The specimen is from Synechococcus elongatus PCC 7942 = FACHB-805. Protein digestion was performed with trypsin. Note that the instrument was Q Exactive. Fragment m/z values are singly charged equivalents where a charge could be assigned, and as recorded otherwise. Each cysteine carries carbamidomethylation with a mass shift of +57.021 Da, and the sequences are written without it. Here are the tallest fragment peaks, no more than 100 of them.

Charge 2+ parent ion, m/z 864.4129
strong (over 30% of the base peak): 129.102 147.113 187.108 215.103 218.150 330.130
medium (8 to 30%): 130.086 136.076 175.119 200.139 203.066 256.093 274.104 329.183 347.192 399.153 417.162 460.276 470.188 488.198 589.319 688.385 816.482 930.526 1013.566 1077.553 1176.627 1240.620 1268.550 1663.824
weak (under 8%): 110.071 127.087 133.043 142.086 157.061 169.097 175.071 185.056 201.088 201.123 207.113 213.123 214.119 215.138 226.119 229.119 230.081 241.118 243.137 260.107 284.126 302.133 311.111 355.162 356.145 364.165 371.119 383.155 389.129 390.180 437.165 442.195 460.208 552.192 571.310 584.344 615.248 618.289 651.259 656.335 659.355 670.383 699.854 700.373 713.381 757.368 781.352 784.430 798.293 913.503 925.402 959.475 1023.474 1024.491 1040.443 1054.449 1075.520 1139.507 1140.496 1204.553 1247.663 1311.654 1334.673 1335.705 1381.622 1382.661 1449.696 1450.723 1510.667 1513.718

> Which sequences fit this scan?
DVDSAYM[Oxidation]NKVELQ[Deamidated]AK
Probability: 99%

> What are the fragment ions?
187.108,a2
218.150,y2
215.103,b2
129.102,y1-H2O
147.113,y1
330.130,b3
399.153,b4-H2O
329.183,y3-H2O
460.276,y4
130.086,y1-NH3
470.188,b5-H2O
930.526,y8
589.319,y5
417.162,b4
1240.620,y10
1013.566,y9-CH4SO
347.192,y3
1077.553,y9
1176.627,y10-CH4SO
256.093,int(DSA-H2O)
688.385,y6
488.198,b5
136.076,imm(Y)
1268.550,b11
200.139,y2-H2O
203.066,int(DS)
274.104,int(DSA)
816.482,y7
651.259,b6
1204.553,b11-CH4SO
201.123,y2-NH3
1311.654,y11
1513.718,y13
1247.663,y11-CH4SO
571.310,y5-H2O
185.056,int(DS-H2O)
1139.507,b10
1510.667,b13
229.119,int(VE)
757.368,y13++
390.180,int(M[Oxidation]NK)
175.071,int(DS-CO)
699.854,y12++
1381.622,b12
670.383,y6-H2O
302.133,a3
913.503,y8-NH3
201.088,int(Q[Deamidated]A)
798.293,b7
437.165,int(DSAY)
656.335,y11++
1040.443,b9

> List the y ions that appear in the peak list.
y1, y2, y3, y4, y5, y6, y7, y8, y9, y10, y11, y12 and y13.

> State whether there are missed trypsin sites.
1 (after K9).